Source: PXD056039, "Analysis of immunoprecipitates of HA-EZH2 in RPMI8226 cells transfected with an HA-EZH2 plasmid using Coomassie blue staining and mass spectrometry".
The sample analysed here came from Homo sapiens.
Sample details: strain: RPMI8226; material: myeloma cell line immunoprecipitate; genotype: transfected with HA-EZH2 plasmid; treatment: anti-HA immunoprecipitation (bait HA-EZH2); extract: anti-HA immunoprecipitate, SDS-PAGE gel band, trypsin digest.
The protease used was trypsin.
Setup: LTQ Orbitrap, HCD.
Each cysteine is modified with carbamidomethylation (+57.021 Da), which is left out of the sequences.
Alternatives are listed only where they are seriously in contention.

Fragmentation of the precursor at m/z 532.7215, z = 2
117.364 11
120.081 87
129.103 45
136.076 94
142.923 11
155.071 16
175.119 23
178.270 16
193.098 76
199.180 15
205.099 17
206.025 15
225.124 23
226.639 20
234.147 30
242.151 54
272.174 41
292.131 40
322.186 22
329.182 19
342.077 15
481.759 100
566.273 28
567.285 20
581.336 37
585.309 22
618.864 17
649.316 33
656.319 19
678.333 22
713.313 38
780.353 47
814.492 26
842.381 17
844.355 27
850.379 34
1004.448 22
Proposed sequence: GYMM(ox)M(ox)FPR (prob. 98%)
PTMs: oxidation on M4 and oxidation on M5 | Molecular formula: C46H69N11O12S3 | Error: -0.5 ppm | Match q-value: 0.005 | Protein's organism: Homo sapiens | Precursor neutral mass: 1063.428 Da | Order not shown by the fragments: G1-Y2, M5-F6
Fragment annotation: 120.081 -> imm. F; 136.076 -> imm. Y; 175.119 -> y1; 193.098 -> a2; 272.174 -> y2; 566.273 -> y4; 649.316 -> y5-CH4SO; 713.313 -> y5; 780.353 -> y6-CH4SO; 844.355 -> y6